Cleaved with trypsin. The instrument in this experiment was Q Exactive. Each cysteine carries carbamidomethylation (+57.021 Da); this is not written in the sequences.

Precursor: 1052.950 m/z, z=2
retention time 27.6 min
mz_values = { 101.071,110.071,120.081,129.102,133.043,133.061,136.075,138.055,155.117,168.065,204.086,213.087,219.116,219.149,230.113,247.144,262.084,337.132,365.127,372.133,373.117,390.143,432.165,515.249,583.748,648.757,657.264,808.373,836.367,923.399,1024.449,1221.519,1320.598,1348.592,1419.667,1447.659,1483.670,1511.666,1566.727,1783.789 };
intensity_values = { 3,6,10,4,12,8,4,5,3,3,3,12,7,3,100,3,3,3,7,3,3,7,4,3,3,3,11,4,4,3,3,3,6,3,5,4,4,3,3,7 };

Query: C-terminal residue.
Asparagine, symbol N.

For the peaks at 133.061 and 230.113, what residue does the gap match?
With a residue mass of 97.053, proline (P) matches the gap of 97.052.

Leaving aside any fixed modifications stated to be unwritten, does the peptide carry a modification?
Yes, the following: oxidation on M11.

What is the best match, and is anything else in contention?
CRDLGSFSENM(ox)VVFGCPN (confidence 0.99)

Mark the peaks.
immonium F 120.081, a1 133.043, y1 133.061, y2-NH3 213.087, internal VF-CO 219.149, y2 230.113, internal VF 247.144, internal NM(ox) 262.084, internal FGC 365.127, y3-H2O 372.133, y3-NH3 373.117, y3 390.143, b3 432.165, b10 2+ 583.748, b11-NH3 2+ 648.757, b11 2+ 657.264, a7 808.373, b7 836.367, b8 923.399, b12-CH4SO 1348.592, b13-CH4SO 1447.659, a13 1483.670, b13 1511.666